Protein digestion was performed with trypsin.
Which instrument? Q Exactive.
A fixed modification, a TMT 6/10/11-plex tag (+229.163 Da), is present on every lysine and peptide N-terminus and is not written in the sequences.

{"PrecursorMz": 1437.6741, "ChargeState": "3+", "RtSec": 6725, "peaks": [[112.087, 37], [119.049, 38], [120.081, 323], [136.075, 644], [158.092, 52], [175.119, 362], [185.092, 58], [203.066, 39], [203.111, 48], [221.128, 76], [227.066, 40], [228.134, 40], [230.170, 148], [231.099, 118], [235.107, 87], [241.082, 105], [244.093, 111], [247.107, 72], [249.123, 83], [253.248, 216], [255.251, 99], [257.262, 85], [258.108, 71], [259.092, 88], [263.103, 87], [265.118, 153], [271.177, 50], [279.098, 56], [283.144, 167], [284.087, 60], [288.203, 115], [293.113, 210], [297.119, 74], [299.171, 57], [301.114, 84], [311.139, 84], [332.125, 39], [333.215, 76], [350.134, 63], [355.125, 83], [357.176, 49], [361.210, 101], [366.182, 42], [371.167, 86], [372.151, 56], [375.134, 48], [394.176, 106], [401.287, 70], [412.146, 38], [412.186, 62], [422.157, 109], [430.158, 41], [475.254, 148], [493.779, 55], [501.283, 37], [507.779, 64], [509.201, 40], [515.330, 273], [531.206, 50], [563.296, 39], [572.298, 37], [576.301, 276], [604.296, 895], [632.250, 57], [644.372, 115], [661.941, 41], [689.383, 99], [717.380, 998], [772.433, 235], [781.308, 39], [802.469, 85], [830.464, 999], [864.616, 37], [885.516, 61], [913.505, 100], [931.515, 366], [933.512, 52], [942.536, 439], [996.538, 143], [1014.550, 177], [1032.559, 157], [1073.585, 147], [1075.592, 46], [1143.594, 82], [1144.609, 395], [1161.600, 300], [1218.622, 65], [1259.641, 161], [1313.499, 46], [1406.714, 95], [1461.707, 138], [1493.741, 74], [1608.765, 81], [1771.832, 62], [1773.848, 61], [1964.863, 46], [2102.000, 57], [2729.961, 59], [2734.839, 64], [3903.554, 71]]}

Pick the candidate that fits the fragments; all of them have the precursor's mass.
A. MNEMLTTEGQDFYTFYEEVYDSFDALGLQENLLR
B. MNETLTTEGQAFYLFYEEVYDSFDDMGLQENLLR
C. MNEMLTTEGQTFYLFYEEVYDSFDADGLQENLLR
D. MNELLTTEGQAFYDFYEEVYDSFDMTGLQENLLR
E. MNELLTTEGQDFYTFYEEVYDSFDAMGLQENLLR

Candidate E. Matched b and y ions stand at 11 for A, 12 for B, 11 for C, 17 for D and 25 for E.

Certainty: confident, 99%
Explained peaks:
112.087 → imm(R-NH3)
120.081 → imm(F)
136.075 → imm(Y)
158.092 → y1-NH3+
175.119 → y1+
203.066 → internal-DS
221.128 → internal-TF-CO
228.134 → internal-NL
230.170 → whole tag
231.099 → internal-TE
235.107 → internal-SF
241.082 → internal-EE-H2O
244.093 → internal-NE
247.107 → internal-YT-H2O
249.123 → internal-TF
258.108 → internal-QE
259.092 → internal-EE
263.103 → internal-DF
265.118 → internal-YT
271.177 → y2-NH3+
279.098 → internal-YD
283.144 → internal-FY-CO
288.203 → y2+
293.113 → internal-YE
299.171 → internal-GLQ
301.114 → internal-GQD
311.139 → internal-FY
332.125 → internal-DSF-H2O
333.215 → a1+
350.134 → internal-DSF
357.176 → internal-NEL
361.210 → b1+
372.151 → internal-QEN
375.134 → internal-DAMG
394.176 → internal-FYT-H2O
401.287 → y3+
412.186 → internal-FYT
422.157 → internal-YEE
430.158 → internal-EGQD
475.254 → b2+
515.330 → y4+
576.301 → a3+
604.296 → b3+
644.372 → y5+
689.383 → a4+
717.380 → b4+
772.433 → y6+
802.469 → a5+
830.464 → b5+
885.516 → y7+
913.505 → b6-H2O+
931.515 → b6+
942.536 → y8+
1014.550 → b7-H2O+
1032.559 → b7+
1073.585 → y9+
1143.594 → b8-H2O+
1144.609 → y10+
1161.600 → b8+
1218.622 → b9+
1259.641 → y11+
1406.714 → y12+
1461.707 → b11+
1493.741 → y13+
1608.765 → b12+
1771.832 → b13+